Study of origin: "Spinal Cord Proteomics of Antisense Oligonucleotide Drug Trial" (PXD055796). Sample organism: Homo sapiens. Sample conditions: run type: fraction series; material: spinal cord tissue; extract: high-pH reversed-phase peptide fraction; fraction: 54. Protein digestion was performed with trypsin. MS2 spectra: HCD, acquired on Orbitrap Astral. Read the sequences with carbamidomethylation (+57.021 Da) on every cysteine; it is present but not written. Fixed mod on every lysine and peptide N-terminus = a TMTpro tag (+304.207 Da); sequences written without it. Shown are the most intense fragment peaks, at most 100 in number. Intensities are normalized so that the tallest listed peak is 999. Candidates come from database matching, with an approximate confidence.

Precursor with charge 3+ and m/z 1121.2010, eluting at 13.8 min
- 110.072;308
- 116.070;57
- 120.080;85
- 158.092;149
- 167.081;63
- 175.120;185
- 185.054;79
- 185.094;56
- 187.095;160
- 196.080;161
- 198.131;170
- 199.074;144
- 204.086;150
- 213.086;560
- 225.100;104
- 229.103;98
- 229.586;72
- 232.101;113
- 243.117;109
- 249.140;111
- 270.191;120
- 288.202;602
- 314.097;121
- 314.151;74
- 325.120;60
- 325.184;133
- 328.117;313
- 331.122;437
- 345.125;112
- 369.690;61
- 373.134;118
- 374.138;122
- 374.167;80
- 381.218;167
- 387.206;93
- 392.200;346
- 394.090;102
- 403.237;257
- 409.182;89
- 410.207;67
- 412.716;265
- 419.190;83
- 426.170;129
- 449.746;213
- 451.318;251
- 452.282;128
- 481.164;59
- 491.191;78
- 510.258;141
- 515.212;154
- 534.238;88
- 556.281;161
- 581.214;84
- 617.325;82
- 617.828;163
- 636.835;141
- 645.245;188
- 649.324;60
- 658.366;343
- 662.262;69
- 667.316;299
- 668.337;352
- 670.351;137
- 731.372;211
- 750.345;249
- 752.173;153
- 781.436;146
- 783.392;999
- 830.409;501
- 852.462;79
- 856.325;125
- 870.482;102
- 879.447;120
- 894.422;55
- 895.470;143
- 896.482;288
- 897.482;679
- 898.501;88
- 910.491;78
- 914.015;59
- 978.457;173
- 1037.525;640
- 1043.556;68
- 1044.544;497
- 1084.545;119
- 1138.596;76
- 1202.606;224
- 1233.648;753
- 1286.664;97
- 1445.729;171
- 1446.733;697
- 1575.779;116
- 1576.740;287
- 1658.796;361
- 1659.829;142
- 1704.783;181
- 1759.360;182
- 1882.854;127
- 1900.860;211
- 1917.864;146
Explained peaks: b4 (783.392), y10 (1233.648), b10 (1446.733), y8 (1037.525), y2 (288.202), int DPD (328.117), b5 (896.482), y3 (403.237), y1 (175.120), b12 (1704.783), y12 (1445.729), y1-NH3 (158.092), y8-H2O 2+ (510.258), b5-NH3 (879.447), y2-H2O (270.191), int NEE (373.134), b11 (1575.779), F immonium (120.080), y10 2+ (617.325), b6 (1043.556), y5-H2O (649.324)
Plausible peptides:
  SYNNIFTTSNEEPDPDPVQELTYDLR (confidence 0.90)
PTMs: only the fixed ones
Formula: C141[13C]7H222N34[15N]2O53
Error: -4.4 ppm
Explained intensity: 32%
Bond coverage: 12 of 25
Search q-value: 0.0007
Protein's organism: Homo sapiens
Precursor neutral mass: 3360.581 Da
Order not fixed by the main ion series: S1-N4, T7-N10, P13-D14, P15-D16, P17-V18, Q19-Y23